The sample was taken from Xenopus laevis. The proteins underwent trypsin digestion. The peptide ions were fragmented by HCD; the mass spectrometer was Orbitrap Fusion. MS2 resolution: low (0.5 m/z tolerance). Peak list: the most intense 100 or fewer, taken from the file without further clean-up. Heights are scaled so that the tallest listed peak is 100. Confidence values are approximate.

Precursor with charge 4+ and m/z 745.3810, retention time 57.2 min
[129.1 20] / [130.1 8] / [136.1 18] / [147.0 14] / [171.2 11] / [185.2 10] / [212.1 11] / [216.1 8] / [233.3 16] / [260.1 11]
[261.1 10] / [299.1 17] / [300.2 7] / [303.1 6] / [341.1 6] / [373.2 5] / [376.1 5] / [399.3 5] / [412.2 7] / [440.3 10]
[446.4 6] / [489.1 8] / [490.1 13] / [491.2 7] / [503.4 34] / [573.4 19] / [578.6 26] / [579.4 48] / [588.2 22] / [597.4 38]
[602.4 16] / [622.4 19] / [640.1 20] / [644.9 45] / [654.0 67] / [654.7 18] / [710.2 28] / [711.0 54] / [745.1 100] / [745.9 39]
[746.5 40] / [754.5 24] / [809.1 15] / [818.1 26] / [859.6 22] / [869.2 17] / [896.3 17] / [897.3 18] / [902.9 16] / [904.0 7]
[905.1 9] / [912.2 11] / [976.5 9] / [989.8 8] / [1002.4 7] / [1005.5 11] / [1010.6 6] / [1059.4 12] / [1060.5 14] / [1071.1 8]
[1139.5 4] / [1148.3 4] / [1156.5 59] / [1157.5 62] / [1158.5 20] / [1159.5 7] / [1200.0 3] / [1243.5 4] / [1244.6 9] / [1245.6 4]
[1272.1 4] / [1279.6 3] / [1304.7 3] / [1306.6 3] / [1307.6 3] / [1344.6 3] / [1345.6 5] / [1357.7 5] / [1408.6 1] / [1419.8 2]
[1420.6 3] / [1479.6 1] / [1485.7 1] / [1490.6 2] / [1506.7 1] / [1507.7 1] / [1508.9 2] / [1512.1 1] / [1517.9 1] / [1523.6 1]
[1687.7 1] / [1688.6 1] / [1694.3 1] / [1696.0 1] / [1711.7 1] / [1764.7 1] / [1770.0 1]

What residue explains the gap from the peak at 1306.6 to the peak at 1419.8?
With a residue mass of 113.1, leucine or isoleucine (L/I) matches the gap of 113.2.

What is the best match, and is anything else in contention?
LRGNEVQAHSTLLSQTSPYNDMYIIK
ID confidence: firm

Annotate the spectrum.
147.0	y1+
260.1	y2+
373.2	y3+
896.3	y7+
1059.4	y8+
1156.5	y9+
1243.5	y10+
622.4	y10++
1344.6	y11+
399.3	b7++
1005.5	b9+
597.4	b11++
1306.6	b12+
654.0	b12++
1419.8	b13+
710.2	b13++
1506.7	b14+
818.1	b15++
912.2	b17++
129.1	y1-H2O+
1139.5	y9-NH3+
859.6	b16-H2O++
902.9	b17-H2O++
299.1	a3+
503.4	b9++ or b14+++
136.1	imm Y
1307.6	b12+ iso1
1507.7	b14+ iso1

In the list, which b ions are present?
b7, b9, b11, b12, b13, b14, b15 and b17.

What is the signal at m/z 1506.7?
m/z 1506.7 is due to b14+, that is, the first 14 residues (LRGNEVQAHSTLLS), charge 1+.

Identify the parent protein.
Centrosomal protein 85kDa S homeolog (cep85.S, A0A8J0Q356), residues 295 to 320.